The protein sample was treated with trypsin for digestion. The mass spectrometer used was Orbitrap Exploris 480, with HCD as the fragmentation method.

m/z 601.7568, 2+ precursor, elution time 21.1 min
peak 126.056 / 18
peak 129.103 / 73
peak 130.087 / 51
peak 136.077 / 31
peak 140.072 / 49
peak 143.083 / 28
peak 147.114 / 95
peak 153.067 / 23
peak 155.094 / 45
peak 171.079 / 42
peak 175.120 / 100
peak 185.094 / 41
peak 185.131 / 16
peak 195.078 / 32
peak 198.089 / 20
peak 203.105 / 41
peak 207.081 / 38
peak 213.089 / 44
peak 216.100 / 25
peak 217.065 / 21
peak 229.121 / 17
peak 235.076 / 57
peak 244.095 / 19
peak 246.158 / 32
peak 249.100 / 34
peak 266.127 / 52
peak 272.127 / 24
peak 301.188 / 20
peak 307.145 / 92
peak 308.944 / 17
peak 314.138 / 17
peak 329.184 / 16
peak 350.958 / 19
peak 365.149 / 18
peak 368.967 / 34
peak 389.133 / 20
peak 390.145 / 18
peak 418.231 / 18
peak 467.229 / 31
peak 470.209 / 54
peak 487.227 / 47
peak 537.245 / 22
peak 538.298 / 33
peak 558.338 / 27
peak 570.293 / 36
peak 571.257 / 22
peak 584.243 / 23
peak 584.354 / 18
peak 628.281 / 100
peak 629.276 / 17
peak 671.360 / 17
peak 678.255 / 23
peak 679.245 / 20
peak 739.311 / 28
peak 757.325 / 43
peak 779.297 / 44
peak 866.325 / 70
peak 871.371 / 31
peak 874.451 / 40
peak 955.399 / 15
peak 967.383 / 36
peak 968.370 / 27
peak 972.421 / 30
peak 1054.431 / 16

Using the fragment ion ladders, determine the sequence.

The uncharged mass of the precursor at m/z 601.7568 (2+) is 1201.499 Da.

y ions, from the C-terminus, starting at water plus a proton (19.018):
y1 147.114: +128.096 = K
y2 307.145: +160.031 = C(+57.02)
y3 470.209: +163.064 = Y
y4 571.257: +101.048 = T
y5 628.281: +57.024 = G
y6 757.325: +129.044 = E
y7 871.371: +114.046 = N
y8 972.421: +101.050 = T
Beyond the last y ion, up to the whole peptide (MH+): 230.09 = a gap, perhaps E + T

These singly charged ions give only part of the sequence: (230.09 Da)TNEGTYC(cam)K.

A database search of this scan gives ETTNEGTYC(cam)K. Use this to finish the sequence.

- ET: calculated 230.090, observed 230.09
The peptide's calculated mass is 1201.492 Da.

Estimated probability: 99%
Annotated peaks: 147.114 -> y1, 307.145 -> y2, 470.209 -> y3, 571.257 -> y4, 628.281 -> y5, 757.325 -> y6, 871.371 -> y7, 972.421 -> y8, 537.245 -> y9(2+), 129.103 -> y1-18, 130.087 -> y1-17, 739.311 -> y6-18, 955.399 -> y8-17, 213.089 -> b2-18, 314.138 -> b3-18, 203.105 -> a2, 136.077 -> immonium Y